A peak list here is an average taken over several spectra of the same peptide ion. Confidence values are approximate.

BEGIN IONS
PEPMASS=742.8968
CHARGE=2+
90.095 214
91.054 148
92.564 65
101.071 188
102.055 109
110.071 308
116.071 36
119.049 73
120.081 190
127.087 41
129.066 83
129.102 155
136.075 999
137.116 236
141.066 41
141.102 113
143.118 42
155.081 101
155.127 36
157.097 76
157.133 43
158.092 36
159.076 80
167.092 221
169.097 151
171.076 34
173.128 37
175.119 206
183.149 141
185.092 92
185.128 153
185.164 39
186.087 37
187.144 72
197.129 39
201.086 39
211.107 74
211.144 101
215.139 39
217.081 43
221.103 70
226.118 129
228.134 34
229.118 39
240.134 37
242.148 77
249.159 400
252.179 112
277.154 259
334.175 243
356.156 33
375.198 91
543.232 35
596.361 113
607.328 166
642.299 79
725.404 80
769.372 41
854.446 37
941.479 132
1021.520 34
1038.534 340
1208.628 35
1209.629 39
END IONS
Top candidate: YLGLPSEEAFK(+8.01)GR(+10.01)
Conf.: near certain
Modifications: a heavy SILAC label on K11 and a heavy SILAC label on R13; Elemental formula: C55[13C]12H103N11[15N]6O20; Monoisotopic mass: 1483.7790 Da; Backbone bonds with an ion: 9 of 12; Source protein: Thioredoxin reductase (trxB, P0A9P4); Residues: 119-131; Protein's organism: Escherichia coli
Identified fragments: Imm-E = 102.06, Imm-F = 120.08, Imm-Y = 136.08, internal PS-28 = 157.10, internal LP-28 = 183.15, internal PS = 185.09, y1 = 185.13, internal EA = 201.09, internal LP = 211.14, internal SE = 217.08, y2 = 242.15, a2 = 249.16, b2 = 277.15, b3 = 334.18, y5 = 596.36, y6 = 725.40, y7 = 854.45, y8 = 941.48, y9 = 1038.53, y11 = 1208.63, y11 M+1 = 1209.63

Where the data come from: In terms of species, the sample is from Escherichia coli. Fragmentation used: HCD.